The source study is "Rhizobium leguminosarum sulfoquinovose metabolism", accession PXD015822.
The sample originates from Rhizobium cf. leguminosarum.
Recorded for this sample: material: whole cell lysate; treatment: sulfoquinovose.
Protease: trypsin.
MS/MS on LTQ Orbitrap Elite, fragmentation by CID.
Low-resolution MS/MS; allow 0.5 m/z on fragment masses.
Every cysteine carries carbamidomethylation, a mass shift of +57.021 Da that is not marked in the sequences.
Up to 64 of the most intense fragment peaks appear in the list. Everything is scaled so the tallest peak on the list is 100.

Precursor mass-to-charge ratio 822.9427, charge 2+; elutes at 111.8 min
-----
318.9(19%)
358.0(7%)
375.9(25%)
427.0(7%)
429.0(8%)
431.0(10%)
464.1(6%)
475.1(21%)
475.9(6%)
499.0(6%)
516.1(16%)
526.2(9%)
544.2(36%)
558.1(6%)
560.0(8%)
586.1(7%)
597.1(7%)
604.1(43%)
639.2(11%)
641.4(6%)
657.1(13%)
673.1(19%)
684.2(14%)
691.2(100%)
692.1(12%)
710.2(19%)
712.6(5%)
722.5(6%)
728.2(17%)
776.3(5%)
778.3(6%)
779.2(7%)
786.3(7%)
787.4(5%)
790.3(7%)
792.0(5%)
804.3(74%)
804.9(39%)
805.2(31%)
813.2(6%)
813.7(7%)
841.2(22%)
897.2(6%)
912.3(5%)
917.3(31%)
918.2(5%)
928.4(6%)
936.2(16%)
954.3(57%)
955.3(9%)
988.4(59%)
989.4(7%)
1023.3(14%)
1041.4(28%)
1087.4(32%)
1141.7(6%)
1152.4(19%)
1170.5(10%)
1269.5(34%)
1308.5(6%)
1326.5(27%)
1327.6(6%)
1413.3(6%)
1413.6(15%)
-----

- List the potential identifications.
  1) EDISLVAILSEVGSGR (prob. 99%)

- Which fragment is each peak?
  y3 318.9
y4 375.9
y5 475.1
y6 604.1
y7 691.2
y8 804.3
y9 917.3
y10 988.4
y11 1087.4
y11^2+ 544.2
b5 558.1
b6 657.1
b7 728.2
b8 841.2
b9 954.3
b10 1041.4
b11 1170.5
b12 1269.5
b13 1326.5
b14 1413.6
y6-18 586.1
y7-18 673.1
y8-18 786.3
b4-18 427.0
b6-18 639.2
b7-18 710.2
b10-18 1023.3
b11-18 1152.4
b13-18 1308.5
precursor-18^2+ 813.7
y7 iso1 692.1
y9 iso1 918.2
b9 iso1 955.3
y10 iso1 989.4
b13 iso1 1327.6

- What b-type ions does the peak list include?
  b5, b6, b7, b8, b9, b10, b11, b12, b13 and b14.

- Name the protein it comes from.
  ATP-binding cassette domain-containing protein (ELH90_16585, A0A7M3DWQ9, Rhizobium leguminosarum), residues 288 to 303; the same sequence is also encoded elsewhere (other genes: 10).